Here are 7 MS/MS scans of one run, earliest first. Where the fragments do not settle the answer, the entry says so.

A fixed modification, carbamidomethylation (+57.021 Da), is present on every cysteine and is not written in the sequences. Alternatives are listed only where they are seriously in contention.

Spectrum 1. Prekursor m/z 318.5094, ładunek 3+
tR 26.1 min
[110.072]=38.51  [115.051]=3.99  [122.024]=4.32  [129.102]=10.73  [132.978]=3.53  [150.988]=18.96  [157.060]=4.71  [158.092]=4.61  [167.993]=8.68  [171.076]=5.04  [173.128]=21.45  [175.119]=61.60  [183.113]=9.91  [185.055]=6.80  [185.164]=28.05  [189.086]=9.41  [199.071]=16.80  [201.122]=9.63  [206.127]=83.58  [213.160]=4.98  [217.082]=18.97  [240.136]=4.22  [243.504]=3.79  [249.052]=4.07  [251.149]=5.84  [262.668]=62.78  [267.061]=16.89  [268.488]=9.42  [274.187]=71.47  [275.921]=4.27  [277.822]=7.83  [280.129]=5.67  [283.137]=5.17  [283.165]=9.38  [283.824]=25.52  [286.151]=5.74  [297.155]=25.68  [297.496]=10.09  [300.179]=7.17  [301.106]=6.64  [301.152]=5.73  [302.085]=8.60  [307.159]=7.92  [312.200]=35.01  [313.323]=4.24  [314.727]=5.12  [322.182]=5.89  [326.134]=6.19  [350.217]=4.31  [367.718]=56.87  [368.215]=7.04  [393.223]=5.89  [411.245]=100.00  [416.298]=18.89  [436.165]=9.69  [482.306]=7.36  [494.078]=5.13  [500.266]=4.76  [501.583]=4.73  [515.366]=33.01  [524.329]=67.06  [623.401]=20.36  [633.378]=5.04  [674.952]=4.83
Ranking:
- N[+0.9840]SQVLHVR: 70%
- NSQ[+0.9840]VLHVR: 25%
These differ only in where the modification sits.
Protein: Ectonucleoside triphosphate diphosphohydrolase 7 (ENTPD7, Q9NQZ7)
Species: Homo sapiens
Assigned peaks (first sequence): y3 at 411.245; y3^2 at 206.127; y2 at 274.187; y4 at 524.329; y4^2 at 262.668; y1 at 175.119; y6-17^2 at 367.718; immonium H at 110.072; y5^2 at 312.200; VL-28 internal at 185.164; y5 at 623.401; b2-18 at 185.055; LH internal at 251.149; VL internal at 213.160; y1-17 at 158.092; VLH internal at 350.217

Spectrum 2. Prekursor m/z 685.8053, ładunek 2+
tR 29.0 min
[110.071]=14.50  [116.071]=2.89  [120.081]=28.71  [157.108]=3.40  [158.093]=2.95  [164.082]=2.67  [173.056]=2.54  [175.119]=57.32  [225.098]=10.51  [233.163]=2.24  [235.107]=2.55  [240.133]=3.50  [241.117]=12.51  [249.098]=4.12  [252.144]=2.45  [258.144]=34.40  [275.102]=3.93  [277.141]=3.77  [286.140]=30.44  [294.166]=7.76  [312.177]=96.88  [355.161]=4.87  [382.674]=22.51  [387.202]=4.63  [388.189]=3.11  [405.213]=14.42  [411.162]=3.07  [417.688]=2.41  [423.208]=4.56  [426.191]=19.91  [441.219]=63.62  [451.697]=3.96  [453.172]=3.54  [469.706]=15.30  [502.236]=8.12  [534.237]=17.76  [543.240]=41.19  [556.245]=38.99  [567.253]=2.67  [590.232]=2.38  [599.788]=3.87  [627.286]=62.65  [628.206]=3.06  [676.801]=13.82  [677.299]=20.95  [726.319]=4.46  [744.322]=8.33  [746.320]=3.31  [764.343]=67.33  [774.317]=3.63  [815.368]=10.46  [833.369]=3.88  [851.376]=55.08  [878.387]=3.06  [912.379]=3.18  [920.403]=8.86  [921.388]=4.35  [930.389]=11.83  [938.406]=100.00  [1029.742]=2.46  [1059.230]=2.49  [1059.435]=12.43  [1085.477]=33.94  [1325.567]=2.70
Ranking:
- N[+0.9840]GLFSSHADEHR: 99%
Calculated mass: 1369.6011 Da
Protein: Ectonucleoside triphosphate diphosphohydrolase 7 (ENTPD7, Q9NQZ7)
Species: Homo sapiens
Assigned peaks: y8 at 938.406; y2 at 312.177; y6 at 764.343; y3 at 441.219; y5 at 627.286; y1 at 175.119; y7 at 851.376; y9^2 at 543.240; y4 at 556.245; a3 at 258.144; y9 at 1085.477; b3 at 286.140; immonium F at 120.081; y6^2 at 382.674; p-17^2 at 677.299; y7^2 at 426.191; y9-18^2 at 534.237; y8^2 at 469.706; immonium H at 110.071; GLFS internal at 405.213; p-18^2 at 676.801; b10 at 1059.435; b9 at 930.389; SH internal at 225.098; b8 at 815.368; y8-18 at 920.403; y2-18 at 294.166; y3-18 at 423.208; b7-18 at 726.319; y8-17 at 921.388; y7-18 at 833.369; y10^2 at 599.788; HADE internal at 453.172; y1-18 at 157.108; b9-18 at 912.379; SHAD internal at 411.162; y1-17 at 158.093; FS internal at 235.107; b2 at 173.056

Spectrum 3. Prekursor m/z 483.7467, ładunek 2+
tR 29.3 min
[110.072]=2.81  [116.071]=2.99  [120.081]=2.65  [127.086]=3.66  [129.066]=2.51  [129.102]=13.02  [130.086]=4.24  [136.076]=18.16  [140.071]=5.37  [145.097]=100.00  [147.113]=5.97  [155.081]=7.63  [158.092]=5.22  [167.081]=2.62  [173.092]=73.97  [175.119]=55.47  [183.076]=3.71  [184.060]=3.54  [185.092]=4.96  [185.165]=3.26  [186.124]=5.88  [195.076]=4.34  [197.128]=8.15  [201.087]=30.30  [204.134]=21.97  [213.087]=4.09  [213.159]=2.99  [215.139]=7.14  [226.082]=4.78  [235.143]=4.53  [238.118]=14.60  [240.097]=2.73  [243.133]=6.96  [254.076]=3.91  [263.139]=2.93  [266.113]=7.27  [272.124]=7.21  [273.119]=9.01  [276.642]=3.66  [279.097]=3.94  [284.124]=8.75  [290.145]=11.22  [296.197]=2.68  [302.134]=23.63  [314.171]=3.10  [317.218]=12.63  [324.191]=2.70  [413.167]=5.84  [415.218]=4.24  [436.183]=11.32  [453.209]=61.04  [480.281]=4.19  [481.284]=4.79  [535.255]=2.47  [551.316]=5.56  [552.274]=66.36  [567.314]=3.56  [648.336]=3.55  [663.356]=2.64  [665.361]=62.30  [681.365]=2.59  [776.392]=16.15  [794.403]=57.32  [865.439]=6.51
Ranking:
- TAQ[+0.9840]LVYDR: 99%
Calculated mass: 965.4818 Da
Protein: Ectonucleoside triphosphate diphosphohydrolase 7 (ENTPD7, Q9NQZ7)
Species: Homo sapiens
Assigned peaks: a2 at 145.097; b2 at 173.092; y4 at 552.274; y5 at 665.361; y3 at 453.209; y6 at 794.403; y1 at 175.119; AQ[+0.9840] internal at 201.087; b3 at 302.134; immonium Y at 136.076; y6-18 at 776.392; y3-17 at 436.183; y2 at 290.145; y2-17 at 273.119; b3-18 at 284.124; b2-18 at 155.081; Q[+0.9840]L-28 internal at 215.139; Q[+0.9840]L internal at 243.133; y7 at 865.439; y1-17 at 158.092; VY-28 internal at 235.143; b4 at 415.218; YD internal at 279.097; y4^2 at 276.642; y5-17 at 648.336; LV-28 internal at 185.165; AQ[+0.9840]L internal at 314.171; LV internal at 213.159; VY internal at 263.139; y4-17 at 535.255

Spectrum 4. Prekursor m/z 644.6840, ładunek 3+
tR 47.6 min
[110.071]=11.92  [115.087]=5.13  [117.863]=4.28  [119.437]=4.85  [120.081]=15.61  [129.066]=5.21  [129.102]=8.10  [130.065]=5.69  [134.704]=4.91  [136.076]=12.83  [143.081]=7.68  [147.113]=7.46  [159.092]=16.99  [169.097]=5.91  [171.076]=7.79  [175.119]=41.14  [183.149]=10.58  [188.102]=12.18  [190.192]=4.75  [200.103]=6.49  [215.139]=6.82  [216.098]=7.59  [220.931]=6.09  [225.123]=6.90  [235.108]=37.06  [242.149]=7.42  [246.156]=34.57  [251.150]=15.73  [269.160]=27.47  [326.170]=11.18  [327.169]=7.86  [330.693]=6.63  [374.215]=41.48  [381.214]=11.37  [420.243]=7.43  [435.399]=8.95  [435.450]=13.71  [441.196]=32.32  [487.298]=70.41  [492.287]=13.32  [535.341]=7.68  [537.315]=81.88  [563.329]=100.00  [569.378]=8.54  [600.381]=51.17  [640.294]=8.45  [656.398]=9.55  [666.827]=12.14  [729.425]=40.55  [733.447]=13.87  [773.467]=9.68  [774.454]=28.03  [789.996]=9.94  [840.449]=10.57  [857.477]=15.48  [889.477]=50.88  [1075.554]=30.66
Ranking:
- HLLQAPLDDAQEILQAR at M+1: 90%
Calculated mass: 1930.0272 Da
Protein: Protein transport protein Sec23B (SEC23B, Q15437)
Species: Homo sapiens
Assigned peaks: b5 at 563.329; y4 at 487.298; y5 at 600.381; y3 at 374.215; y1 at 175.119; y6 at 729.425; y2 at 246.156; PLDD internal at 441.196; b2 at 251.150; y7 at 857.477; b4 at 492.287; immonium H at 110.071; PLD internal at 326.170; y7-17 at 840.449; b7 at 773.467; PLDDAQ internal at 640.294; y7-18^2 at 420.243; LQ internal at 242.149; b6^2 at 330.693; QA internal at 200.103; AP internal at 169.097

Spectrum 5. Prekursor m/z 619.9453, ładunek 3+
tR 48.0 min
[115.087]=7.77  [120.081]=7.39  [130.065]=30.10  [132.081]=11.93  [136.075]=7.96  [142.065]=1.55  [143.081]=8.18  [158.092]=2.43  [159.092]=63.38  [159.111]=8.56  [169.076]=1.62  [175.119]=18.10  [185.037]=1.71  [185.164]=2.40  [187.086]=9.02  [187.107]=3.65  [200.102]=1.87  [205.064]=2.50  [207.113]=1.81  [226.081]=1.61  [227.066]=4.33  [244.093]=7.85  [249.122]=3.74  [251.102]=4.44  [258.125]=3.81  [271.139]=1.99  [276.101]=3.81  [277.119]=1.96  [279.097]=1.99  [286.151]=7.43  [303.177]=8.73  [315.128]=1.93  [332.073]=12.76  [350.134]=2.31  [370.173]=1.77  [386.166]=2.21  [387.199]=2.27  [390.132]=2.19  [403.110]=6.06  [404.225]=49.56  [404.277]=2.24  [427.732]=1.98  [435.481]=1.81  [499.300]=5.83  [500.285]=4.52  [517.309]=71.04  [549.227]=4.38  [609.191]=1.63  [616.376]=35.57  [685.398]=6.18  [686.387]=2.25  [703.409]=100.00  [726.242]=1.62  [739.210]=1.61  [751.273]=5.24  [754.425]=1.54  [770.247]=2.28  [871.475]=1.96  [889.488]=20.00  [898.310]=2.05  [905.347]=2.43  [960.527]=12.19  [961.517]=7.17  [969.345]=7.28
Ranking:
- AAQ[+0.9840]DYCGMAWSVLTQR: 80%
- AAQDYCGMAWSVLTQR at M+1: 20%
Either deamidation, or the instrument picked a heavier isotope.
Protein: Ectonucleoside triphosphate diphosphohydrolase 7 (ENTPD7, Q9NQZ7)
Species: Homo sapiens
Assigned peaks (first sequence): y6 at 703.409; y4 at 517.309; immonium W at 159.092; y3 at 404.225; y5 at 616.376; y7 at 889.488; y1 at 175.119; y8 at 960.527; y2 at 303.177; SV-28 internal at 159.111; b2 at 143.081; immonium Y at 136.075; a2 at 115.087; y2-17 at 286.151; b9 at 969.345; y6-18 at 685.398; y4-18 at 499.300; y4-17 at 500.285; DY-28 internal at 251.102; AW internal at 258.125; SV internal at 187.107; y1-17 at 158.092; y3-17 at 387.199; y6-17 at 686.387; b8 at 898.310; DY internal at 279.097; y7-18 at 871.475

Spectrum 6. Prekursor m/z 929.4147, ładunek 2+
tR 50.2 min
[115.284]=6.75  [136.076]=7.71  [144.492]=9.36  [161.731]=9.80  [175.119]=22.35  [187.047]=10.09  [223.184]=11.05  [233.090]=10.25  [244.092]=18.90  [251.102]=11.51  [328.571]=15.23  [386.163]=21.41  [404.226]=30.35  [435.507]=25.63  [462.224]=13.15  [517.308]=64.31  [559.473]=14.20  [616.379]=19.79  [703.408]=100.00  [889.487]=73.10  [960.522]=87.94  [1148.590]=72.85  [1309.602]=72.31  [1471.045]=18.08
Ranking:
- AAQ[+0.9840]DYCGMAWSVLTQR: 80%
- AAQDYCGMAWSVLTQR at M+1: 15%
Either deamidation, or the instrument picked a heavier isotope.
Protein: Ectonucleoside triphosphate diphosphohydrolase 7 (ENTPD7, Q9NQZ7)
Species: Homo sapiens
Assigned peaks (first sequence): y6 at 703.408; y8 at 960.522; y7 at 889.487; y10 at 1148.590; y4 at 517.308; y3 at 404.226; y1 at 175.119; y5 at 616.379; immonium Y at 136.076

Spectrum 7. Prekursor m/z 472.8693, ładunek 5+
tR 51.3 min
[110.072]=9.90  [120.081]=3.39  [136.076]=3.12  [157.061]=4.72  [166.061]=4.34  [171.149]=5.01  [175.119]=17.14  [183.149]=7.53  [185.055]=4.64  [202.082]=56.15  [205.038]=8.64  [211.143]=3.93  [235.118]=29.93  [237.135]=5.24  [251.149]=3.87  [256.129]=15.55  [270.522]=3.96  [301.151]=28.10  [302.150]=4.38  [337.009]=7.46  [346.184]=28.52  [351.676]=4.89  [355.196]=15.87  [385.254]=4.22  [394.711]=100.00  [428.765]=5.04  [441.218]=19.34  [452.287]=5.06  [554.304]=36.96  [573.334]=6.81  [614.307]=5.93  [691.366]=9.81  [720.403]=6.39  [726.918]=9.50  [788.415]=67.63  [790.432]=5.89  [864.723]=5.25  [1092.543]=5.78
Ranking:
- SNVVSSVVHPLLQLVPHLHER: 90%
Calculated mass: 2359.3124 Da
Protein: Neuromedin-U (NMU, P48645)
Species: Homo sapiens
Assigned peaks: y6^2 at 394.711; y6 at 788.415; b2 at 202.082; y4 at 554.304; HP internal at 235.118; y5^2 at 346.184; b3 at 301.151; y3 at 441.218; y1 at 175.119; immonium H at 110.072; y5 at 691.366; PL-28 internal at 183.149; PHLHE internal at 614.307; VH internal at 237.135; PLLQ internal at 452.287; b2-17 at 185.055; PL internal at 211.143; HL internal at 251.149

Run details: Taxon: Homo sapiens. Protease: trypsin. Precursors were fragmented using HCD.